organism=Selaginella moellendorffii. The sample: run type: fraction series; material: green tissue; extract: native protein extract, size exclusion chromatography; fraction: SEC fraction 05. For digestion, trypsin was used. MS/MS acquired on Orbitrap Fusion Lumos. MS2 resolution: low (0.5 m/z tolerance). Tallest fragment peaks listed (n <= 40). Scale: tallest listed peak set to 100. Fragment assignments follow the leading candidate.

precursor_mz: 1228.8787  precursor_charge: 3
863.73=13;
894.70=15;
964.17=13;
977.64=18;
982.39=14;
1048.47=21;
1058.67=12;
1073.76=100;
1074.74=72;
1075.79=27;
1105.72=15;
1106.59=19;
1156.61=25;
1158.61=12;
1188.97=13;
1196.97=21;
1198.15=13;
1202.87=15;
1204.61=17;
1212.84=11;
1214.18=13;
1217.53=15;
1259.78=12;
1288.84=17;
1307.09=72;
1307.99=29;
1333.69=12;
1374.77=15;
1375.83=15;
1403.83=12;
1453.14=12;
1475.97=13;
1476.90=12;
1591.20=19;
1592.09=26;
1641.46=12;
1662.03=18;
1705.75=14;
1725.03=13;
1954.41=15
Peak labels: 1073.76 y9, 1202.87 y10 +E, 1259.78 y11 +G, 1374.77 y12 +N(deam), 1475.97 y13 +T, 1662.03 y15 +AD, 1725.03 b18, 1048.47 b22 2+, 1105.72 b23 2+ +D, 1074.74 y9 M+1, 1375.83 y12 M+1, 1476.90 y13 M+1
Best candidate: NTQVAAHNPSGGSETTTAVEAADTN(deam)GEPNDENVETR, probability 40%; or N(deam)TQVAAHNPSGGSETTTAVEAADTNGEPNDENVETR, probability 15%; or NTQVAAHN(deam)PSGGSETTTAVEAADTNGEPNDENVETR, probability 15%; or NTQ(deam)VAAHNPSGGSETTTAVEAADTNGEPNDENVETR, probability 10%; or something else, probability 20%
Positional isomers that this scan does not fully resolve.